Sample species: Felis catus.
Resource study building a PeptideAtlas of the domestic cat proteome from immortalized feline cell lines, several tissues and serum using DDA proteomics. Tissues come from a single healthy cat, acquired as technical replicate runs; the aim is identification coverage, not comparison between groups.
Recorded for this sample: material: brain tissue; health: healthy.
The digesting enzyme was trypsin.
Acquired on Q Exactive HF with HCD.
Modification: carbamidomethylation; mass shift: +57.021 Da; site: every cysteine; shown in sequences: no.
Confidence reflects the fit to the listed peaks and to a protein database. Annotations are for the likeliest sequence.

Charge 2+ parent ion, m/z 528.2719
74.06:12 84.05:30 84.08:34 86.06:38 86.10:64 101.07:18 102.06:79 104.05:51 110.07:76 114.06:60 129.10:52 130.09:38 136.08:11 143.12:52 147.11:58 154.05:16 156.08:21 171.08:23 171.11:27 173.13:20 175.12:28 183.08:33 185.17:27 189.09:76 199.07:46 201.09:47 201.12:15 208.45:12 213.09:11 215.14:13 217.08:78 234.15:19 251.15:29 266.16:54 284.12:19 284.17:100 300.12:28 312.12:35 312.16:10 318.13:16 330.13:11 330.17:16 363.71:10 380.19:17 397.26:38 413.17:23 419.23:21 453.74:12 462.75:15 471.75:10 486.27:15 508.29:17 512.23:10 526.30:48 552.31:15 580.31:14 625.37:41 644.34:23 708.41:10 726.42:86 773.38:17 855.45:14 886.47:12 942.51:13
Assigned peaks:
147.11,y1
284.17,y2
397.26,y3
526.30,y4
625.37,y5
726.42,y6
363.71,y6(2+)
855.45,y7
471.75,y8(2+)
114.06,b1
201.09,b2
330.13,b3
129.10,y1-18
130.09,y1-17
266.16,y2-18
508.29,y4-18
708.41,y6-18
419.23,y7-18(2+)
462.75,y8-18(2+)
183.08,b2-18
312.12,b3-18
413.17,b4-18
512.23,b5-18
86.06,a1
173.13,internal-TV-28
189.09,internal-SE-28
199.07,internal-SE-18
201.12,internal-TV
217.08,internal-SE
251.15,internal-LH
300.12,internal-SET-18
312.16,internal-ETV-18
318.13,internal-SET
330.17,internal-ETV
380.19,internal-ELH
74.06,imm T
84.05,imm E-18
84.08,imm K-17
86.10,imm L/I
102.06,imm E
110.07,imm H
Peptide: (ac)-ASETVELHK
Confidence: secure
Formula: C45H74N12O17; Calculated monoisotopic mass: 1054.5295 Da; Error: -0.2 ppm; Protein match: SAP domain-containing protein (SARNP, A0ABI7ZEJ0)
Probably mixed in: AVLESAPVDR/2 at m/z 528.79, with b2 171.11, y1 175.12, y4 486.27, y6 644.34, y7 773.38, y8 886.47